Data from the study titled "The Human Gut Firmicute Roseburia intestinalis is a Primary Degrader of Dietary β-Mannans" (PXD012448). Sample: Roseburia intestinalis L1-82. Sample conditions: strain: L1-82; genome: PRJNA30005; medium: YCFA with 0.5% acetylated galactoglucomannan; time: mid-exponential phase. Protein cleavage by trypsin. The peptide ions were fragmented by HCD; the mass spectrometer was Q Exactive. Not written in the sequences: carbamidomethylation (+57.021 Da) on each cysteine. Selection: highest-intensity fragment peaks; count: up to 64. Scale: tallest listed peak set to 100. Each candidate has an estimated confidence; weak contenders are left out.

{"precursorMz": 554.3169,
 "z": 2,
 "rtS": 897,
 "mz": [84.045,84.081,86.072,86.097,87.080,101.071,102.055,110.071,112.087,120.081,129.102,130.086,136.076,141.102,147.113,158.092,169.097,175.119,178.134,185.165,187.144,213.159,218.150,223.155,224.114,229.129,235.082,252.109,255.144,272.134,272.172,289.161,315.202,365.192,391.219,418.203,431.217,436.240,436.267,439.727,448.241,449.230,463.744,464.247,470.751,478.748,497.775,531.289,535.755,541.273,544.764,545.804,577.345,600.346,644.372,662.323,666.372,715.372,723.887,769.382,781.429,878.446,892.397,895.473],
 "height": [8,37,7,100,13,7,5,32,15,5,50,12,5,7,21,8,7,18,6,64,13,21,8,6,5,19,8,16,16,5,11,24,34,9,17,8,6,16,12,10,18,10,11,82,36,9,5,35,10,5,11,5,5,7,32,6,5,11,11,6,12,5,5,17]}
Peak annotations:
175.119	y1
289.161	y2
418.203	y3
531.289	y4
644.372	y5
781.429	y6
391.219	y6++
895.473	y7
448.241	y7++
497.775	y8++
213.159	b2
577.345	b5
158.092	y1-NH3
272.134	y2-NH3
878.446	y7-NH3
439.727	y7-NH3++
185.165	a2
545.804	prec-NH3++
224.114	int NH-CO
252.109	int NH
365.192	int NHI
84.045	imm. E-H2O
86.097	imm. L/I
102.055	imm. E
110.071	imm. H
112.087	imm. R-NH3
Peptide: LVNHIIENR
Estimated confidence: 99%
Could also be: nothing close
Modifications: none
Monoisotopic mass: 1106.6196 Da
Precursor error: -0.4 ppm
Matched intensity: 48%
Bonds covered: 8 of 8
Measured neutral mass: 1106.619 Da
Residues whose order the peaks leave open: none